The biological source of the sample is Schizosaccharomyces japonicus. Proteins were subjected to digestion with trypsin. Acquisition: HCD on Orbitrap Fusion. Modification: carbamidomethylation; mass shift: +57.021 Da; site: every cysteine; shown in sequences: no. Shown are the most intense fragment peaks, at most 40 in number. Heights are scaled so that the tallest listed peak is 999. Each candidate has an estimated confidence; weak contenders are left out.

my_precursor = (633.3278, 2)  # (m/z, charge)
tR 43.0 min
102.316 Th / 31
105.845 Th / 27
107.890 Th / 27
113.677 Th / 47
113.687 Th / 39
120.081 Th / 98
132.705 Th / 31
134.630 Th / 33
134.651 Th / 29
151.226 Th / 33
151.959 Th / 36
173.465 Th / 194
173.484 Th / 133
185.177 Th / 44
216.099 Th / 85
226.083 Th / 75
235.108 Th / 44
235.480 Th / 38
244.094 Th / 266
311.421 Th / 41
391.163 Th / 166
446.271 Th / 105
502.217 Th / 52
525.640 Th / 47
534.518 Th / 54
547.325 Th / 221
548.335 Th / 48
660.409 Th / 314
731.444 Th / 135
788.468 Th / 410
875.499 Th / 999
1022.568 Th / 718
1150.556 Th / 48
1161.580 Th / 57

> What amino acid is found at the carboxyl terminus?
Arginine, i.e. R.

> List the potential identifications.
#1 NEFSGALTGLTR, probability 99%

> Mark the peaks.
120.081 imm(F) | 216.099 a2 | 226.083 b2-H2O | 235.108 int(FS) | 244.094 b2 | 391.163 b3 | 446.271 y4 | 547.325 y5 | 660.409 y6 | 731.444 y7 | 788.468 y8 | 875.499 y9 | 1022.568 y10

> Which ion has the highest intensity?
For m/z 875.499, the assignment is y9: the last 9 residues (SGALTGLTR), charge 1+.

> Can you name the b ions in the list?
b2 and b3.

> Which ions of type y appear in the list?
y4, y5, y6, y7, y8, y9 and y10.

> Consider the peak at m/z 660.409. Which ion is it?
At m/z 660.409 the ion is y6, which denotes the last 6 residues (LTGLTR), charge 1+.